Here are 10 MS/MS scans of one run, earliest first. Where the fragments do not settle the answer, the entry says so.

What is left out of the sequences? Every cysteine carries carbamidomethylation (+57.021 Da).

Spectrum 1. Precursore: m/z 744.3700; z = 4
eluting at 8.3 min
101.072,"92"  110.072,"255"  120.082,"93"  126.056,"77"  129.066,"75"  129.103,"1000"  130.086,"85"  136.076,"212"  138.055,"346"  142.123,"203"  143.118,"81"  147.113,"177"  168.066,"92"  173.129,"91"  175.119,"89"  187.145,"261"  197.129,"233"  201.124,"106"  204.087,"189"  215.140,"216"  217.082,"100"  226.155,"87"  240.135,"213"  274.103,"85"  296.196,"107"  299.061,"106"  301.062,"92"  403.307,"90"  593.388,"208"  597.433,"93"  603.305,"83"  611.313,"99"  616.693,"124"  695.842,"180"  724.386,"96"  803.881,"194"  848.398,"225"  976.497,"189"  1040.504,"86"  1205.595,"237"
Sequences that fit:
#1 LTVEN[+0.9840]SPKQEAGISEGQGTAGEEEEKKK	0.35
#2 LTVENSPKQEAGISEGQGTAGEEEEKKK at M+1	0.30
#3 LTVENSPKQ[+0.9840]EAGISEGQGTAGEEEEKKK	0.25
Taxon: Homo sapiens | Measured neutral mass: 2973.451 Da
Fragment ions for the leading candidate: 101.072 (immonium Q); 129.103 (y1-H2O); 130.086 (y1-NH3); 147.113 (y1); 187.145 (a2); 197.129 (b2-H2O); 215.140 (b2); 274.103 (int SEG); 296.196 (b3-H2O); 403.307 (y3); 603.305 (y11++); 611.313 (int PKQEAG); 695.842 (y13++); 803.881 (y15++); 976.497 (y8); 1205.595 (y11)

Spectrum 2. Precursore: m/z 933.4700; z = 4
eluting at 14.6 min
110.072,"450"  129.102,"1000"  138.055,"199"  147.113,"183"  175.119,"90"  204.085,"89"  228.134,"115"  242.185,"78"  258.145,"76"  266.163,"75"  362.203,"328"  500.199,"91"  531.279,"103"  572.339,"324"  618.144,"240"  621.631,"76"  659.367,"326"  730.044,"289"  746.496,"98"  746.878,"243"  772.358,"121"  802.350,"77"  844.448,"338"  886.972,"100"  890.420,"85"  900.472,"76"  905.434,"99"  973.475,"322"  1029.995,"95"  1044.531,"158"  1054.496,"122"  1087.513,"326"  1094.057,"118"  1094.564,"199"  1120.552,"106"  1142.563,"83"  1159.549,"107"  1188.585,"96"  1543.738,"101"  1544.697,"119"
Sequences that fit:
#1 LKAQQNTDKDAAAHLQTSHKPSAEDAEGQSPLSQK at M+1	0.90
Mods: none | Chemical formula: C155H253N49O58 | Bonds covered: 12 of 34 | Taxon: Homo sapiens | Measured neutral mass: 3729.851 Da (M+1 peak) | Residues whose order the peaks leave open: L1-K2, A3-Q5, N6-D10, A11-H14, L15-K20, P21-E24, A26-E27, G28-Q29, P31-L32, S33-Q34
Fragment ions: 110.072 (immonium H); 129.102 (y1-H2O); 147.113 (y1); 242.185 (b2); 258.145 (y2-NH3); 362.203 (y3); 500.199 (int PSAED); 572.339 (y5); 659.367 (y6); 746.878 (b14++); 772.358 (y15++); 844.448 (y8); 1044.531 (y10); 1054.496 (y30+++); 1094.057 (b20++); 1094.564 (b20++ M+1); 1142.563 (b10); 1159.549 (y11); 1543.738 (y15)

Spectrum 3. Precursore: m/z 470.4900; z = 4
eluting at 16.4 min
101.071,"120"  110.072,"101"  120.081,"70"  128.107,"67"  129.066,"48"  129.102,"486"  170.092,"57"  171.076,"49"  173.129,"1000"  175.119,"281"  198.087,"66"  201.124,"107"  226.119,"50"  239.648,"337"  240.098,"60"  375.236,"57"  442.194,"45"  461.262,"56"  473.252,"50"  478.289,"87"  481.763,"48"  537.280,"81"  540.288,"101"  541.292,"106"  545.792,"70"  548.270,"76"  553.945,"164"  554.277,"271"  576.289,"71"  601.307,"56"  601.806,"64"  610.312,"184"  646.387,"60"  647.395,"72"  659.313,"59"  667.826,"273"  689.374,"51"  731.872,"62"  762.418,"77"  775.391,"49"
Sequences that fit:
#1 SLQSKDEQQQLDFRR at M+1	0.55
#2 SLQ[+0.9840]SKDEQQQLDFRR	0.35
Taxon: Homo sapiens | Measured neutral mass: 1877.931 Da (M+1 peak)
Fragment ions for the leading candidate: 101.071 (immonium Q); 120.081 (immonium F); 173.129 (a2); 175.119 (y1); 201.124 (b2); 239.648 (y3++); 461.262 (y3-NH3); 473.252 (y7-NH3++); 478.289 (y3); 481.763 (y7++); 537.280 (y8-NH3++); 545.792 (y8++); 576.289 (y4-NH3); 601.307 (y9-H2O++); 601.806 (y9-H2O++ M+1); 610.312 (y9++); 659.313 (y10-NH3++); 667.826 (y10++); 689.374 (y5-NH3); 731.872 (y11++); 775.391 (y12++)

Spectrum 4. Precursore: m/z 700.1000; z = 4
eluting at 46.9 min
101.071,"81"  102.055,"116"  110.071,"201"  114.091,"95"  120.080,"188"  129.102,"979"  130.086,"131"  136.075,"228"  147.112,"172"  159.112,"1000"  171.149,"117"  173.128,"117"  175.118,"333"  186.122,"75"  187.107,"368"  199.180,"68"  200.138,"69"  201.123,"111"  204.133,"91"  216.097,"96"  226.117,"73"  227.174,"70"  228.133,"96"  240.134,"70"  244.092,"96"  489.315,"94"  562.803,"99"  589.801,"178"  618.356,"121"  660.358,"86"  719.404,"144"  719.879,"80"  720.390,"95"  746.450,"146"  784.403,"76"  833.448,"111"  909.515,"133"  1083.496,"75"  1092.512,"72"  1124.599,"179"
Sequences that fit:
#1 SVVSLKNEEEN[+0.9840]ENSISQYKESVKR	0.45
#2 SVVSLKN[+0.9840]EEENENSISQYKESVKR	0.40
Taxon: Homo sapiens | Measured neutral mass: 2796.371 Da
Fragment ions for the leading candidate: 101.071 (immonium Q); 102.055 (immonium E); 136.075 (immonium Y); 159.112 (a2); 173.128 (int SL-CO); 175.118 (y1); 187.107 (b2); 201.123 (int SL); 216.097 (int SQ); 244.092 (int NE); 489.315 (y4); 562.803 (y9++); 618.356 (y5); 719.879 (y12++); 746.450 (y6); 784.403 (y13++); 909.515 (y7); 1083.496 (y18-H2O++); 1092.512 (y18++); 1124.599 (y9)

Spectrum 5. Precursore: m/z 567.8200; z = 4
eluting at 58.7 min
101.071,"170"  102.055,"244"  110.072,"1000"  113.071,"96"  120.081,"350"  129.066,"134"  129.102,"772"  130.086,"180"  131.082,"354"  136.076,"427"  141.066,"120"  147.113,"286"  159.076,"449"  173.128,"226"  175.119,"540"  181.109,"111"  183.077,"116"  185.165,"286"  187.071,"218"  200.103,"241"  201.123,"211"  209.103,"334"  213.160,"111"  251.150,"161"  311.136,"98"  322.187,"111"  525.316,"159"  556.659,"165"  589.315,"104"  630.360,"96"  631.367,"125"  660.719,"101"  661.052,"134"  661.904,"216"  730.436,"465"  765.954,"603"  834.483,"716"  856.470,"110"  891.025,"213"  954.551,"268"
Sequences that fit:
#1 TGEAQIHAHLVRPYVGIHLR at M+1	0.90
Mods: none | Chemical formula: C102H163N33O26 | Bonds covered: 9 of 19 | Taxon: Homo sapiens | Measured neutral mass: 2267.251 Da (M+1 peak) | Residues whose order the peaks leave open: T1-G2, A4-Q5, L10-R12, P13-L19
Fragment ions: 101.071 (immonium Q); 102.055 (immonium E); 110.072 (immonium H); 131.082 (a2); 136.076 (immonium Y); 141.066 (b2-H2O); 159.076 (b2); 175.119 (y1); 181.109 (int HA-CO); 185.165 (int LV-CO); 187.071 (int GE); 200.103 (int AQ); 209.103 (int HA); 213.160 (int LV); 251.150 (int IH); 322.187 (int IHA); 556.659 (y14+++); 660.719 (y17+++); 661.052 (y17+++ M+1); 661.904 (y11++); 730.436 (y12++); 765.954 (y13++); 834.483 (y14++); 891.025 (y15++); 954.551 (y8)

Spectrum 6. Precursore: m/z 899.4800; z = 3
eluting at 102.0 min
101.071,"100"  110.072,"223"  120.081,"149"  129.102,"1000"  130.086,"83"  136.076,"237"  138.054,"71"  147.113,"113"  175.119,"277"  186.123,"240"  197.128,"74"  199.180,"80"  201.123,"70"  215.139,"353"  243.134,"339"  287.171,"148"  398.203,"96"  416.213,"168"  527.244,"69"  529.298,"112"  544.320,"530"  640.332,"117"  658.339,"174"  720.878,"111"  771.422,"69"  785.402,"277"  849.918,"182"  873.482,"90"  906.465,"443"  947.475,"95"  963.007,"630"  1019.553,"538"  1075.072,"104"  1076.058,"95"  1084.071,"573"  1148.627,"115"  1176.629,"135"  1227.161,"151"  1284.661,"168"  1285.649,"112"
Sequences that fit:
#1 LETGKEIIIEERPGQELTDVNGVR at M+1	0.90
Mods: none | Chemical formula: C115H195N33O41 | Bonds covered: 13 of 23 | Taxon: Homo sapiens | Measured neutral mass: 2695.418 Da (M+1 peak) | Residues whose order the peaks leave open: L1-E2, G4-K5, P13-E16, L17-D19, V20-V23
Fragment ions: 101.071 (immonium Q); 175.119 (y1); 186.123 (int GK); 215.139 (a2); 243.134 (b2); 287.171 (int TGK); 416.213 (int ETGK); 529.298 (b5); 544.320 (y5); 640.332 (b6-H2O); 658.339 (b6); 720.878 (y13++); 771.422 (b7); 785.402 (y14++); 849.918 (y15++); 873.482 (y8); 906.465 (y16++); 963.007 (y17++); 1019.553 (y18++); 1075.072 (y19-H2O++); 1084.071 (y19++); 1176.629 (y21++); 1227.161 (y22++); 1284.661 (y12)

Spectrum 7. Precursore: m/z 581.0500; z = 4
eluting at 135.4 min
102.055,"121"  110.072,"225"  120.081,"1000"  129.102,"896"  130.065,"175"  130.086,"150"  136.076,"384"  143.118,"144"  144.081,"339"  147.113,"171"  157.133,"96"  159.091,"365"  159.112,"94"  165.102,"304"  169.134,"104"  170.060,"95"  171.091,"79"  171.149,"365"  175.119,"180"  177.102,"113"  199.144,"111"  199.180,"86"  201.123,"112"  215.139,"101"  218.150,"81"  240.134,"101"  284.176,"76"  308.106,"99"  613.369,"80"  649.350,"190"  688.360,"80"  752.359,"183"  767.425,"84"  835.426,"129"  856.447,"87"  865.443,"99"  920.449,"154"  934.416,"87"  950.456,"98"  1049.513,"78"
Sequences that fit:
#1 VVFCPVKEALEVDWSSEKAK	0.90
Mods: only the fixed ones | Chemical formula: C105H165N25O32S | Bonds covered: 6 of 19 | Taxon: Homo sapiens | Measured neutral mass: 2320.171 Da | Residues whose order the peaks leave open: F3-V12, S15-K18
Fragment ions: 102.055 (immonium E); 120.081 (immonium F); 129.102 (y1-H2O); 130.086 (y1-NH3); 147.113 (y1); 159.091 (immonium W); 171.149 (a2); 199.144 (b2); 201.123 (y2-NH3); 218.150 (y2); 649.350 (y6); 835.426 (y7); 950.456 (y8)

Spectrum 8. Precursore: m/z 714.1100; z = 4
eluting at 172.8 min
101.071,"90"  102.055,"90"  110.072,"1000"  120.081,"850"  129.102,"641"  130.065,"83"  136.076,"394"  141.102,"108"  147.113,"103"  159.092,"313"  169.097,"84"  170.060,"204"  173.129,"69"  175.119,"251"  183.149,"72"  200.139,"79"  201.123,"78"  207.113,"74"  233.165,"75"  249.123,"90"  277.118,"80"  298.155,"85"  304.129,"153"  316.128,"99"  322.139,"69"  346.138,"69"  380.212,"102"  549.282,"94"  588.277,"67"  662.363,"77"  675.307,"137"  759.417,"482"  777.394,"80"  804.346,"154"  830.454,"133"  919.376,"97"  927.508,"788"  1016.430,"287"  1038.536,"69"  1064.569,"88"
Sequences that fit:
#1 KWEFSVPFHQALN[+0.9840]GFHPAPLCTIR	0.60
#2 KWEFSVPFHQALNGFHPAPLCTIR at M+1	0.20
#3 KWEFSVPFHQ[+0.9840]ALNGFHPAPLCTIR	0.10
Taxon: Homo sapiens | Measured neutral mass: 2852.411 Da
Fragment ions for the leading candidate: 101.071 (immonium Q); 102.055 (immonium E); 110.072 (immonium H); 120.081 (immonium F); 141.102 (int PA-CO); 159.092 (immonium W); 169.097 (int PA); 175.119 (y1); 249.123 (int EF-CO); 277.118 (int EF); 298.155 (b2-NH3); 316.128 (int WE); 380.212 (y6++); 549.282 (y4); 662.363 (y5); 759.417 (y6); 777.394 (b6); 830.454 (y7); 927.508 (y8); 1064.569 (y9)

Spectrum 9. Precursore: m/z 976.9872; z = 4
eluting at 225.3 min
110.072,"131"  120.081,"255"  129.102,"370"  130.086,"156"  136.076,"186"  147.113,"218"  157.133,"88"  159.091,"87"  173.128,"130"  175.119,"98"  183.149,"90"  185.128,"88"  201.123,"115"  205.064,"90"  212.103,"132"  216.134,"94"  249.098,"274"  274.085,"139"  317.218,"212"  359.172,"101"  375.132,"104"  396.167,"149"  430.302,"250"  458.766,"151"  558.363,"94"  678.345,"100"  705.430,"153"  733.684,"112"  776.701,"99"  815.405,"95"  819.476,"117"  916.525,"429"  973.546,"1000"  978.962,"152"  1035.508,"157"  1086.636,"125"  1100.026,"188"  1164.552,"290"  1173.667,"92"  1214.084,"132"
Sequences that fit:
#1 IASKYDHQAEEDLRNWIEEVTGM[+15.9949]SIGPNFQLGLK	0.99
Mods: oxidation on M23 | Chemical formula: C172H266N46O56S | Bonds covered: 18 of 33 | Taxon: Homo sapiens | Measured neutral mass: 3903.920 Da | Residues whose order the peaks leave open: I1-A2, S3-D6, Q8-W16, T21-M23, G32-L33
Fragment ions: 110.072 (immonium H); 120.081 (immonium F); 129.102 (y1-H2O); 130.086 (y1-NH3); 136.076 (immonium Y); 147.113 (y1); 157.133 (a2); 159.091 (immonium W); 173.128 (int VT-CO); 185.128 (b2); 201.123 (int VT); 205.064 (int GM[+15.9949]); 212.103 (int PN); 216.134 (int SK); 317.218 (y3); 359.172 (int PNF); 430.302 (y4); 458.766 (y8++); 558.363 (y5); 678.345 (b6); 705.430 (y6); 733.684 (b18+++); 776.701 (b19+++); 815.405 (b7); 819.476 (y7); 916.525 (y8); 973.546 (y9); 978.962 (b16++); 1035.508 (b17++); 1086.636 (y10); 1100.026 (b18++); 1164.552 (b19++); 1173.667 (y11); 1214.084 (b20++)

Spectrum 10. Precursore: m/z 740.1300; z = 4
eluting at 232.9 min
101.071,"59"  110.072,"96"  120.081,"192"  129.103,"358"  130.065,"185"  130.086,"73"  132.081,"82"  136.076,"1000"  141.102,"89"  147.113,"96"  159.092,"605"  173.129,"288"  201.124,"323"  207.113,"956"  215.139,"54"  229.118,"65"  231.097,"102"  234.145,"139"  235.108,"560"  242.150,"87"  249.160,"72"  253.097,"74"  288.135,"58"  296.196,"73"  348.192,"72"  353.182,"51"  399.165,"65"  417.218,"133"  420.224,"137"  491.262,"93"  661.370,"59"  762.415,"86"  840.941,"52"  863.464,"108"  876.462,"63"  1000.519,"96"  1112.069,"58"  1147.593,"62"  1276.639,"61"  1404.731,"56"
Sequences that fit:
#1 AYLSIWTELQ[+0.9840]AYIKEFHTTGLAWSK	0.50
#2 AYLSIWTELQAYIKEFHTTGLAWSK at M+1	0.50
Taxon: Homo sapiens | Measured neutral mass: 2956.491 Da
Fragment ions for the leading candidate: 110.072 (immonium H); 120.081 (immonium F); 129.103 (y1-H2O); 130.086 (y1-NH3); 136.076 (immonium Y); 147.113 (y1); 159.092 (immonium W); 173.129 (int LS-CO); 201.124 (int LS); 207.113 (a2); 231.097 (int TE); 234.145 (y2); 235.108 (b2); 242.150 (int GLA); 288.135 (int WT); 348.192 (b3); 417.218 (b4-H2O); 420.224 (y3); 491.262 (y4); 661.370 (y6); 762.415 (y7); 840.941 (y14++); 863.464 (y8); 876.462 (y15++); 1000.519 (y9); 1147.593 (y10); 1276.639 (y11); 1404.731 (y12)

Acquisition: The analysed material came from Homo sapiens. Conditions of this sample: material: primary fibroblasts; treatment: untreated control; extract: cytoplasmic fraction; method: LC-MS/MS data-dependent, Q Exactive, label-free. The proteins were cleaved with trypsin. Fragmented using HCD.